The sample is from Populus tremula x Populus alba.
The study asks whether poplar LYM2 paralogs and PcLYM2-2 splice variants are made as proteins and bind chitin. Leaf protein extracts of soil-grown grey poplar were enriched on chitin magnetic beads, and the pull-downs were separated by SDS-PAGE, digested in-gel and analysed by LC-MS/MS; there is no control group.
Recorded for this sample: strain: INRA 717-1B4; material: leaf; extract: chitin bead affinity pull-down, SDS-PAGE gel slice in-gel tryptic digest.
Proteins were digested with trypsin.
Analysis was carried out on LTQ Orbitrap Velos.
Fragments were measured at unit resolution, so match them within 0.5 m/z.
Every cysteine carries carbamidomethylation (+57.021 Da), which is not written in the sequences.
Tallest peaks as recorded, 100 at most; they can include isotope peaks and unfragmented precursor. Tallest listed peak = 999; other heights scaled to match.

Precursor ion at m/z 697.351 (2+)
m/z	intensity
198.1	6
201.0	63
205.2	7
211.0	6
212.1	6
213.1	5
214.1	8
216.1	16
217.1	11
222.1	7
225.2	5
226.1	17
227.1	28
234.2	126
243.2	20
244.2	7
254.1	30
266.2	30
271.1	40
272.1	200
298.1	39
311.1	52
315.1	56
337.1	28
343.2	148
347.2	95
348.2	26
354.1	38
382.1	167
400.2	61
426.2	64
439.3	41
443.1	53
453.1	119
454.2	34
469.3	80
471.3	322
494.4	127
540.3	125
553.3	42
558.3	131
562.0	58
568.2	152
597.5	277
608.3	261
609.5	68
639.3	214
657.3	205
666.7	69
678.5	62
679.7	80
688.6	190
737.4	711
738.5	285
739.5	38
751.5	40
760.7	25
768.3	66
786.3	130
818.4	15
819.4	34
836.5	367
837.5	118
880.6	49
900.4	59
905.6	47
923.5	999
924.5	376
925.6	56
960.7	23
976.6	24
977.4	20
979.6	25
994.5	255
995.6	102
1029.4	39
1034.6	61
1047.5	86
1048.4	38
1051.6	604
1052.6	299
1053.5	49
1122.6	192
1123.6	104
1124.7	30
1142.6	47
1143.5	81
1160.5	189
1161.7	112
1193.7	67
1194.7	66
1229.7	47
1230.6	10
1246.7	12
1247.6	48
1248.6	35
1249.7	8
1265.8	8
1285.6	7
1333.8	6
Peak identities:
201.0  b2
234.2  y2
254.1  b3-H2O
272.1  b3
315.1  a4
343.2  b4
347.2  y3
382.1  b5-H2O
400.2  b5
453.1  b6-H2O or y8-H2O(2+)
471.3  b6
494.4  y4
540.3  b7-H2O
558.3  b7
562.0  y11(2+)
597.5  y12(2+)
608.3  y5
609.5  y5 isotope
639.3  b8-H2O
657.3  b8
688.6  p-H2O(2+)
737.4  y6
738.5  y6 isotope
768.3  b9-H2O
786.3  b9
818.4  y7-H2O
819.4  y7-NH3
836.5  y7
837.5  y7 isotope
900.4  b10
923.5  y8
924.5  y8 isotope
976.6  y9-H2O
994.5  y9
995.6  y9 isotope
1029.4  b11-H2O
1034.6  y10-NH3
1047.5  b11
1048.4  b11 isotope
1051.6  y10
1052.6  y10 isotope
1122.6  y11
1123.6  y11 isotope
1142.6  b12-H2O
1143.5  b12-NH3
1160.5  b12
1161.7  b12 isotope
1193.7  y12
1229.7  b13-H2O
1247.6  b13
1248.6  b13 isotope
Possible identities: {"AEAAGASVENFLSK": "99%"}
Theoretical neutral mass: 1392.6885 Da
Share of listed intensity explained: 84%
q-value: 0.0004
Order not shown by the fragments: A1-E2